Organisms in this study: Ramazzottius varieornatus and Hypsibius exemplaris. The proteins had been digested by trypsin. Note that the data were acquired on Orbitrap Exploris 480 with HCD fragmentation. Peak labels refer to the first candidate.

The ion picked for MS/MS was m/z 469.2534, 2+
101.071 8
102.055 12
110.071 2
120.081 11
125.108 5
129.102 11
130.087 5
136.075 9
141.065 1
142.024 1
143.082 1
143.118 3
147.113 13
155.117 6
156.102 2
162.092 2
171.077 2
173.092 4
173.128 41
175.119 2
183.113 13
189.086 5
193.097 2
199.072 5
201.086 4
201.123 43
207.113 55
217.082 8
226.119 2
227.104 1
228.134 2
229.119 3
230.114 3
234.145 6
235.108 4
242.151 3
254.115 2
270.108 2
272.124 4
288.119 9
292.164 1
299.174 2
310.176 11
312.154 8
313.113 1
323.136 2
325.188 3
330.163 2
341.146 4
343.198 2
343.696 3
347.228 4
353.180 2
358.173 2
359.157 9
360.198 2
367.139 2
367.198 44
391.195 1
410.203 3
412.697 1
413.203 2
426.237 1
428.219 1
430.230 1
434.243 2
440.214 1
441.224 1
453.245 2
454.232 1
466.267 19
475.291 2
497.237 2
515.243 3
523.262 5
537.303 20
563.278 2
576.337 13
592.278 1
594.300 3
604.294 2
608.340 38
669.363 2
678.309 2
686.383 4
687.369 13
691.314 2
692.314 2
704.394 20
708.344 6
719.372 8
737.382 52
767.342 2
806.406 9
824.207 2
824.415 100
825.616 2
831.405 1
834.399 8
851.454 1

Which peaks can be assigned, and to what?
147.113 y1 +K
310.176 y2 +Y
367.198 y3 +G
466.267 y4 +V
537.303 y5 +A
608.340 y6 +A
737.382 y7 +E
824.415 y8 +S
201.123 b2 +LS
330.163 b3 +E
129.102 y1-H2O
130.087 y1-NH3
292.164 y2-H2O
719.372 y7-H2O
806.406 y8-H2O
183.113 b2-H2O
312.154 b3-H2O
454.232 b5-H2O
173.128 a2
143.082 internal AA
173.092 internal EA-CO
189.086 internal SE-CO
199.072 internal SE-H2O
201.086 internal EA
217.082 internal SE
228.134 internal AVG
242.151 internal AAV
254.115 internal EAA-H2O
270.108 internal SEA-H2O
272.124 internal EAA
288.119 internal SEA
359.157 internal SEAA
391.195 internal AVGY
102.055 immonium E
136.075 immonium Y

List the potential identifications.
LSEAAVGYK
Assignment confidence: high, 99%

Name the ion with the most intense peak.
The ion at m/z 824.415 is y8, corresponding to the last 8 residues (SEAAVGYK), charge 1+.

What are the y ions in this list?
y1, y2, y3, y4, y5, y6, y7 and y8.

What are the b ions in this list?
b2 and b3.

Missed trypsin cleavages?
No.